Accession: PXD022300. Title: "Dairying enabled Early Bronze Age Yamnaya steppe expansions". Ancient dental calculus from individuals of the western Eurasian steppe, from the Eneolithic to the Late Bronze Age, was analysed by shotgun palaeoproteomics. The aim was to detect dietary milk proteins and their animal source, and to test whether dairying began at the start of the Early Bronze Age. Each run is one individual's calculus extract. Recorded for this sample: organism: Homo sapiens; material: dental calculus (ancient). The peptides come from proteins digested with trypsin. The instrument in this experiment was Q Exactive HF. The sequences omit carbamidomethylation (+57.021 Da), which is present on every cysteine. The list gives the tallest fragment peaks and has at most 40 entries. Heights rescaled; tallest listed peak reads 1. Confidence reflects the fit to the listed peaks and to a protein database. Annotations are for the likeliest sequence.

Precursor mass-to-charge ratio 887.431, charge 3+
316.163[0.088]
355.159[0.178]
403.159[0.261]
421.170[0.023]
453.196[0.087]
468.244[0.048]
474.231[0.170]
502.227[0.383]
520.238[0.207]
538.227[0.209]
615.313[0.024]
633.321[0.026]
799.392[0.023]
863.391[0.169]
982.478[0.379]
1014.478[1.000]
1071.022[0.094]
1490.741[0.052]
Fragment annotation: 538.23: y4, 863.39: y7 +PID, 1014.48: y18++, 1071.02: y19++ +I, 421.17: b4, 520.24: b5 +V, 633.32: b6 +I, 474.23: y4-CH4SO, 799.39: y7-CH4SO, 982.48: y18-CH4SO++, 403.16: b4-H2O, 502.23: b5-H2O, 615.31: b6-H2O, 453.20: int. PPEE
Rank 1: ADFSVIPPEEPATSEKVPIDSEM[Oxidation]R (about even)
Observed mass: 2659.271 Da